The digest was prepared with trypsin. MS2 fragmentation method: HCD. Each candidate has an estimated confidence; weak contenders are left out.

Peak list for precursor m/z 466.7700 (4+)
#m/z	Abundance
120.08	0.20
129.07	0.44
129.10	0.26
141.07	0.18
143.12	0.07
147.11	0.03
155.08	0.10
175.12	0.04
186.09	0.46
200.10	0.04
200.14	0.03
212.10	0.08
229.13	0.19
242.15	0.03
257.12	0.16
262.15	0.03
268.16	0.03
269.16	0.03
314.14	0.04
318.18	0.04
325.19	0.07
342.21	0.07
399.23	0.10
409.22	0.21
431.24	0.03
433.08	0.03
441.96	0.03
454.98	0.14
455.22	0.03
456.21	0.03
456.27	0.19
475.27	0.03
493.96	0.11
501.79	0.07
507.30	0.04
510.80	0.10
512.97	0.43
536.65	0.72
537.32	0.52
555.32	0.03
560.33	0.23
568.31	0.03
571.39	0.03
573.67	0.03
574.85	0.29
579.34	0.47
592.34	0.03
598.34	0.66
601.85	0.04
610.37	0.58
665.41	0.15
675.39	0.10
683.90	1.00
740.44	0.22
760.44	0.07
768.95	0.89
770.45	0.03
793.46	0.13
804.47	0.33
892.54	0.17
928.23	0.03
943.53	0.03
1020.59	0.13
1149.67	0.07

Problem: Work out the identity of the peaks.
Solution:
y1 +R 175.12
y2 +S 262.15
y3 +F 409.22
y4 +K 537.32
y4^2 269.16
y5 +K 665.41
y6 +Q 793.46
y7 +V 892.54
y8 +Q 1020.59
y8^2 510.80
y9^2 +K 574.85
y10^2 +A 610.37
y11^2 +F 683.90
y11^3 456.27
y12^2 +L 740.44
y12^3 493.96
y13^2 +G 768.95
y13^3 512.97
y14^2 +A 804.47
y14^3 536.65
y15^3 +A 560.33
y16^3 +G 579.34
y17^3 +G 598.34
b2 +AG 129.07
b3 +G 186.09
b4 +A 257.12
y8-H2O^2 501.79
y10-NH3^2 601.85
y11-NH3^2 675.39
y13-NH3^2 760.44
a4 229.13
internal GAA 200.10
internal AK 200.14
internal AGL 242.15
internal GLF 318.18
internal FAKQ 475.27
immonium F 120.08

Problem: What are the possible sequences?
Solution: AGGAAGLFAKQVQKKFSR
Conf.: confident

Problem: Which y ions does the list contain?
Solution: y1, y2, y3, y4, y5, y6, y7, y8, y9, y10, y11, y12, y13, y14, y15, y16 and y17.

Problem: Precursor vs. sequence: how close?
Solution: By calculation the m/z is 466.7693, which means an error of +1.6 ppm.

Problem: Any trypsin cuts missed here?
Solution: The missed-cleavage count is 3, with no cut after K10, K14 and K15.

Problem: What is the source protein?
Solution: Bridging integrator 2 (BIN2, Q9UBW5), residues 6 to 23.